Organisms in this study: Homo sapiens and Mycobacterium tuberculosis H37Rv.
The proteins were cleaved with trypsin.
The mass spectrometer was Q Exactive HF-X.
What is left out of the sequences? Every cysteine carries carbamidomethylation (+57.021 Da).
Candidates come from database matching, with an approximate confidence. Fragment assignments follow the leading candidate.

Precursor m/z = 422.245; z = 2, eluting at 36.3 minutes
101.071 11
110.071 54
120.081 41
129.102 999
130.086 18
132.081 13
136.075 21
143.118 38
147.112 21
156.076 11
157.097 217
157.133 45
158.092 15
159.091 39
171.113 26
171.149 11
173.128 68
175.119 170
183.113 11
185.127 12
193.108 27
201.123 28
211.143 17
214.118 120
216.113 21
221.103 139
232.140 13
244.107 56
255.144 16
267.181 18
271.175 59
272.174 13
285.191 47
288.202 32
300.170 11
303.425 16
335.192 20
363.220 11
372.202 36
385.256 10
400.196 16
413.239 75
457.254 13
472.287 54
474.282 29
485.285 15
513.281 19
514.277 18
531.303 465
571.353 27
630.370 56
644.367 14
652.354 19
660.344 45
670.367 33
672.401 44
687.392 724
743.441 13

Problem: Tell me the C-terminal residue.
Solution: Arginine (R)

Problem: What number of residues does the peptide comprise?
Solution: It contains 8 residues.

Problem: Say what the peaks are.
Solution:
m/z 175.119: y1 +R
m/z 288.202: y2 +I
m/z 474.282: y3 +W
m/z 531.303: y4 +G
m/z 630.370: y5 +V
m/z 687.392: y6 +G
m/z 157.097: b2 +GV
m/z 214.118: b3 +G
m/z 158.092: y1-NH3
m/z 271.175: y2-NH3
m/z 457.254: y3-NH3
m/z 514.277: y4-NH3
m/z 670.367: y6-NH3
m/z 129.102: a2
m/z 413.239: prec-H2O++
m/z 216.113: GW-CO internal
m/z 244.107: GW internal
m/z 272.174: WI-CO internal
m/z 300.170: WI internal
m/z 400.196: GVGW internal
m/z 159.091: immonium W

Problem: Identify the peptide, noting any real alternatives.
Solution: GVGVGWIR
Chance of being right: 95%
Competing matches: GVGVGWLR (confidence 5%)
These differ only by I and L, which have the same mass.